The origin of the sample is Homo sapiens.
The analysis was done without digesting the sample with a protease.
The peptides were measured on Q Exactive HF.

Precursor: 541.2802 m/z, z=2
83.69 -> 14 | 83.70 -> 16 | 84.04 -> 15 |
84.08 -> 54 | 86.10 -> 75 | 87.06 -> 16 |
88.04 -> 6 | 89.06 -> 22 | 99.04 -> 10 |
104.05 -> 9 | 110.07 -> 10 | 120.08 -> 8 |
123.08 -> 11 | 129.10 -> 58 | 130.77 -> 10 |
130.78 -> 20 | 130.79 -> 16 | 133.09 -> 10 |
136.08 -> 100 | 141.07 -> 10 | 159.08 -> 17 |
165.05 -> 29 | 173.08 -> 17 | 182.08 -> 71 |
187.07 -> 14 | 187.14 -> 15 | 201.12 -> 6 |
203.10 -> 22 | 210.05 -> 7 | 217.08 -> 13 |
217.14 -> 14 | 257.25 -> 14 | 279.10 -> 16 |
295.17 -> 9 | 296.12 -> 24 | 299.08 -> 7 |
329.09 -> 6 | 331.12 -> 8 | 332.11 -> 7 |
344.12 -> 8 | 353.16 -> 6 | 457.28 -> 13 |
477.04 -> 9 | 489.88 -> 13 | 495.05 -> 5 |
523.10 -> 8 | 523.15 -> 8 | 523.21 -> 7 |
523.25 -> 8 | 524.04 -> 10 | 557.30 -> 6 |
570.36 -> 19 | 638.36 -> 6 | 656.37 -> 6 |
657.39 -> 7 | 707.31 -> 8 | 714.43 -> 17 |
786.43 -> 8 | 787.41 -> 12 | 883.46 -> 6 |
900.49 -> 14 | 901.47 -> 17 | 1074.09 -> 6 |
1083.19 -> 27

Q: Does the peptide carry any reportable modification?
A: No, nothing to report.

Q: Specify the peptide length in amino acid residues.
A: Residues: 9.

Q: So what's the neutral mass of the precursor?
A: Neutral mass = 2 × (m/z − 1.00728) = 1080.546 Da.

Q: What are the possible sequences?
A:
1. KQTVISENY (confidence 99%)

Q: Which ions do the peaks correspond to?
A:
136.08  imm Y
86.10  imm L/I
182.08  y1+
84.08  imm K-NH3
296.12  y2+
570.36  b5+
279.10  y2-NH3+
87.06  imm N
84.04  imm E-H2O
457.28  b4+
786.43  b7+
331.12  internal SEN
657.39  b6+
883.46  b8-NH3+